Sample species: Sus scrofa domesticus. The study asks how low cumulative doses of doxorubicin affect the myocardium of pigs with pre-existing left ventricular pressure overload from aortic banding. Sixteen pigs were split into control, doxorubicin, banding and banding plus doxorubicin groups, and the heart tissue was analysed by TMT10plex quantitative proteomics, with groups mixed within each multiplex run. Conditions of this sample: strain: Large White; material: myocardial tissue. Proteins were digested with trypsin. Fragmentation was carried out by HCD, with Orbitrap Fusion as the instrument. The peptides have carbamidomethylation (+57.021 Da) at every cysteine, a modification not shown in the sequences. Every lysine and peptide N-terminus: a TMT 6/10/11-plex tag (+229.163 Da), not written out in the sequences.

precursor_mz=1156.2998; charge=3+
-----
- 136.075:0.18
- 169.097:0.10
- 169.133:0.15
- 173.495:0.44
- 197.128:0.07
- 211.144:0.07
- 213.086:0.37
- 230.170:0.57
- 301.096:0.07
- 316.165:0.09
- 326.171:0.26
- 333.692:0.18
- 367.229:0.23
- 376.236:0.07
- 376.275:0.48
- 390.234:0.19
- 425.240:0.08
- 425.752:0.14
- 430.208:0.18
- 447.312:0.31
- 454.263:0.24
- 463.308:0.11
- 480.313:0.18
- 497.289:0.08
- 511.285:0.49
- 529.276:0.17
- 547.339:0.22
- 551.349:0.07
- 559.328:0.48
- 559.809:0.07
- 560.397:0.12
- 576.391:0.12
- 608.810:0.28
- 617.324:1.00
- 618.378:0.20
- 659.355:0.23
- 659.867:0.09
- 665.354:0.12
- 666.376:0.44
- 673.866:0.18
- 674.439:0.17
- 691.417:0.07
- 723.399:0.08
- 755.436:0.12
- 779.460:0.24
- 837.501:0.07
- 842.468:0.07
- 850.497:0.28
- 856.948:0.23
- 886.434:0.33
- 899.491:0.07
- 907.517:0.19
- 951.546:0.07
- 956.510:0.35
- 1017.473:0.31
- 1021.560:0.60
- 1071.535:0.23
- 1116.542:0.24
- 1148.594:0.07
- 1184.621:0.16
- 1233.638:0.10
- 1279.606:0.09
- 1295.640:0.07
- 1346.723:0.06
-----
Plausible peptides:
1) HIADLAGNPDLVLPVPAFNVIN(+0.98)GGSHAGNK [secure, 99%]
Modifications: deamidation on N22 | Intensity explained: 72% | Bonds covered: 22 of 29 | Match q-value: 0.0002 | Measured neutral mass: 3465.878 Da
Marked peaks: 617.32 = b10++; 1021.56 = b8; 230.17 = tag ion; 511.29 = b8++; 376.28 = y1; 666.38 = b4; 213.09 = internal-PD; 956.51 = y8; 850.50 = b6; 608.81 = b10-NH3++; 326.17 = internal-PDL; 779.46 = b5; 454.26 = b7++; 1071.54 = y9; 367.23 = b1; 856.95 = y15++; 547.34 = y3; 618.38 = y4; 390.23 = b5++; 907.52 = b7; 673.87 = b11++; 480.31 = b2; 333.69 = b4++; 430.21 = internal-PAFN; 529.28 = internal-PAFNV; 1184.62 = y10; 169.13 = internal-PV-CO; 425.75 = b6++; 755.44 = y5; 665.35 = b11-NH3++; 169.10 = internal-PA; 1233.64 = b10; 316.17 = internal-PAF; 723.40 = b12++; 425.24 = internal-PDLV; 211.14 = internal-LP; 899.49 = y7; 559.81 = b9++; 197.13 = internal-PV; 551.35 = b3; 842.47 = y6; 1346.72 = b11